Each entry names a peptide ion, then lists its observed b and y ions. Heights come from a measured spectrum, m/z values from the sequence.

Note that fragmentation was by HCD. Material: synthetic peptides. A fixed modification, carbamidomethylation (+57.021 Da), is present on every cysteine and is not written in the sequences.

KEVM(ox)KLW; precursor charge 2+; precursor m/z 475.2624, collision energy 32
205.097	100	y1
258.145	7	b2
318.181	28	y2
346.694	6	y5^2+
357.213	12	b3
373.217	14	b6^2+
446.276	26	y3
504.249	19	b4
593.312	10	y4
632.344	32	b5
692.380	15	y5
745.428	32	b6
821.423	14	y6

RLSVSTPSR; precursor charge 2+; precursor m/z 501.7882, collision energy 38
175.119	100	y1
262.151	4	y2
270.192	5	b2
357.224	7	b3
359.204	23	y3
456.293	13	b4
460.251	9	y4
543.325	21	b5
547.283	27	y5
644.373	78	b6
646.352	17	y6
733.384	69	y7
741.425	2	b7
828.457	27	b8
846.468	67	y8

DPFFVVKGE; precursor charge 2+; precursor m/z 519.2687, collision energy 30
148.060	7	y1
205.082	14	y2
213.087	68	b2
333.177	87	y3
360.155	76	b3
413.229	4	y7^2+
432.245	68	y4
461.755	44	y8^2+
507.224	26	b4
531.314	97	y5
606.292	18	b5
678.382	100	y6
705.361	7	b6
825.451	38	y7

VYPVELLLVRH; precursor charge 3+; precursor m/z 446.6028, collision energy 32
156.077	26	y1
263.139	13	b2
312.178	15	y2
411.246	42	y3
489.808	7	y8^2+
524.330	68	y4
538.335	17	y9^2+
637.414	60	y5
750.498	49	y6
879.541	100	y7
978.609	37	y8

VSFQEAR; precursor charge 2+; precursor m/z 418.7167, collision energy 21
175.119	3	y1
187.108	47	b2
246.156	10	y2
252.132	2	y4^2+
325.666	59	y5^2+
334.176	1	b3
369.182	11	y6^2+
375.199	21	y3
462.235	2	b4
503.257	42	y4
591.277	2	b5
650.326	100	y5
737.358	96	y6

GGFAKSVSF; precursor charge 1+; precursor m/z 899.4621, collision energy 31
166.086	3	y1
253.118	6	y2
262.119	100	b3
333.156	69	b4
461.251	28	b5
548.283	77	b6
567.314	41	y5
638.351	12	y6
647.351	50	b7
734.383	23	b8

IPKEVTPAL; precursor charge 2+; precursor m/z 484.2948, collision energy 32
132.102	78	y1
203.139	16	y2
211.144	15	b2
300.192	100	y3
334.703	3	b6^2+
339.239	8	b3
383.229	29	b7^2+
401.239	22	y4
418.747	12	b8^2+
427.753	24	y8^2+
468.282	15	b4
567.350	20	b5
668.398	90	b6
757.445	17	y7
765.451	3	b7
836.488	50	b8
854.498	64	y8